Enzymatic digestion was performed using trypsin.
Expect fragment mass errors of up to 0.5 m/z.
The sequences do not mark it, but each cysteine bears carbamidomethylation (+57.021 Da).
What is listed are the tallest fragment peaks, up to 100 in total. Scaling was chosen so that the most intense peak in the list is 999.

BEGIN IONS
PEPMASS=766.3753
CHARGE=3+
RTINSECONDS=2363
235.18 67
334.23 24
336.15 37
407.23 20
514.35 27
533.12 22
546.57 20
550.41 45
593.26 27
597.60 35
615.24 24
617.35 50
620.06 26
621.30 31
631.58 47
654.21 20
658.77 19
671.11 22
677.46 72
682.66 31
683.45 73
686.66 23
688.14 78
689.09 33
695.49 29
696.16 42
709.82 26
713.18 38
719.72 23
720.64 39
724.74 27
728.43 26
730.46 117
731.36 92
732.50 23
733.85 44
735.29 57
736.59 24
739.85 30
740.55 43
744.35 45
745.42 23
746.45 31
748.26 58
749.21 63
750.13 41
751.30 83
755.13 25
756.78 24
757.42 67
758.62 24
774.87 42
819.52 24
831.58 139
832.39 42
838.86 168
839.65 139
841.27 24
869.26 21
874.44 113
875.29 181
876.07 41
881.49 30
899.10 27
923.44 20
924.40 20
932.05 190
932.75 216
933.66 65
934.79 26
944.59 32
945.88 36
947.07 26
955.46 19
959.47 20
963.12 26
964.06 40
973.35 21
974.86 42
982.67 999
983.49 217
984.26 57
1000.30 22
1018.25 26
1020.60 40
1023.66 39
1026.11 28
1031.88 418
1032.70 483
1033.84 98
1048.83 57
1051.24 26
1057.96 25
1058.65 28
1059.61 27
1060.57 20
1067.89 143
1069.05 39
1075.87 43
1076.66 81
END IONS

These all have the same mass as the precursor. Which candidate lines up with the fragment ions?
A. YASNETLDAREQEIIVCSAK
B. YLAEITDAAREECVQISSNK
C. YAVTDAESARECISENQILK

The answer is YAVTDAESARECISENQILK, option C.

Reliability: 0.99
Assignments:
235.18 b2
334.23 b3
621.30 b6
744.35 y6
745.42 y6 isotope
831.58 y7
832.39 y7 isotope
838.86 y14++
874.44 y15++
932.05 y16++
944.59 y8
982.67 y17++
1031.88 y18++
1067.89 y19++